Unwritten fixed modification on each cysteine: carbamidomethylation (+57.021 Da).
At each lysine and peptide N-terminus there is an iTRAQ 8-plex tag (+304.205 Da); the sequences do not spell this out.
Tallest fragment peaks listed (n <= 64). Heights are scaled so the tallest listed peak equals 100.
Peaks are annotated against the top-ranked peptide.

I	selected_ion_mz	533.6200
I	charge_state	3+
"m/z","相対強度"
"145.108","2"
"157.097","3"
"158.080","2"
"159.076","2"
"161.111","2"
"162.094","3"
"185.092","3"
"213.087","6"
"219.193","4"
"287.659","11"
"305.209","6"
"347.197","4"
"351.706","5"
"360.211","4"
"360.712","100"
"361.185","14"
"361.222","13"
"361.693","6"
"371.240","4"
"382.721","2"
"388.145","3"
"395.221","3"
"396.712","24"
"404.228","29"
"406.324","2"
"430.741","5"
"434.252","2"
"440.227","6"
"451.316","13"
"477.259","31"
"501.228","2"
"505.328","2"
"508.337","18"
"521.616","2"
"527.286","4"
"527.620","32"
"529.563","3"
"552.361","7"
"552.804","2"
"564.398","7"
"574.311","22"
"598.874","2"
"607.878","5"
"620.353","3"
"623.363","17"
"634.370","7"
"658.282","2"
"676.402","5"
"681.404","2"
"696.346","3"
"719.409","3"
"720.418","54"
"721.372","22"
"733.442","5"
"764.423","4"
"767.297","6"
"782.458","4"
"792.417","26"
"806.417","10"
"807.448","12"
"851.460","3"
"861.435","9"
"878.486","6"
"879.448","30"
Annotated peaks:
m/z 451.316: y1
m/z 508.337: y2
m/z 623.363: y3
m/z 720.418: y4
m/z 360.712: y4(2+)
m/z 807.448: y5
m/z 404.228: y5(2+)
m/z 878.486: y6
m/z 477.259: b2
m/z 574.311: b3
m/z 721.372: b4
m/z 792.417: b5
m/z 879.448: b6
m/z 351.706: y4-H2O(2+)
m/z 395.221: y5-H2O(2+)
m/z 430.741: y6-H2O(2+)
m/z 552.804: y8-H2O(2+)
m/z 861.435: b6-H2O
m/z 764.423: a5
m/z 527.620: prec-H2O(3+)
m/z 157.097: int(SP-CO)
m/z 159.076: int(AS)
m/z 185.092: int(SP)
m/z 213.087: int(DP)
m/z 305.209: tag ion
Plausible peptides:
1. GDPFASPDGK [99%]
Modifications: only the fixed ones | Calculated mass: 1597.8561 Da | Intensity explained: 70% | Protein: Iron starvation induced protein (ISIP1, B7GA90) | Position in protein: 318-327 | Taxon: Phaeodactylum tricornutum | Specificity: one end was not made by the enzyme | Residues whose order the peaks leave open: G1-D2

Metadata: organism=Phaeodactylum tricornutum. Sample conditions: material: cells. The sample was digested using trypsin. Instrument used: LTQ Orbitrap Velos.